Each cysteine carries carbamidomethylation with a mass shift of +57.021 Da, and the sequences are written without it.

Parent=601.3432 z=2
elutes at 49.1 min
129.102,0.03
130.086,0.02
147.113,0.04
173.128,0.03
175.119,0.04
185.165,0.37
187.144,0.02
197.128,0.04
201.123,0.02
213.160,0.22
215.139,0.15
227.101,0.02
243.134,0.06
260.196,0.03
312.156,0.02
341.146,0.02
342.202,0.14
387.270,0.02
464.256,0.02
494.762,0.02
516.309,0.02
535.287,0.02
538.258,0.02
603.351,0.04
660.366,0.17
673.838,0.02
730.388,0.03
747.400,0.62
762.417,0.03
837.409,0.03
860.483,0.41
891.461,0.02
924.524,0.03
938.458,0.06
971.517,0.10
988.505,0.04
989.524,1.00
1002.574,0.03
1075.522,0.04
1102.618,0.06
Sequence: VIEISGSELVR
Reliability: near certain
Next best: none close
Modifications: none
Mass error: +0.4 ppm
Cleavages seen: 9 of 10
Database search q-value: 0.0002
Precursor neutral mass: 1200.672 Da
Annotated peaks:
int. IS-28 173.128
y1 175.119
a2 185.165
int. IS 201.123
b2 213.160
int. IE-28 215.139
int. IE 243.134
b3 342.202
y3 387.270
y4 516.309
y5 603.351
y6 660.366
y7 747.400
y8 860.483
y9-18 971.517
y9 989.524
y10 1102.618

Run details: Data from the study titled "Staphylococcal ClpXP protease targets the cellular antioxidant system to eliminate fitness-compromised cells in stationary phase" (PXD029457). Sampled organism(s): Staphylococcus aureus. Protein digestion was performed with trypsin. MS/MS acquired on Orbitrap Fusion Lumos.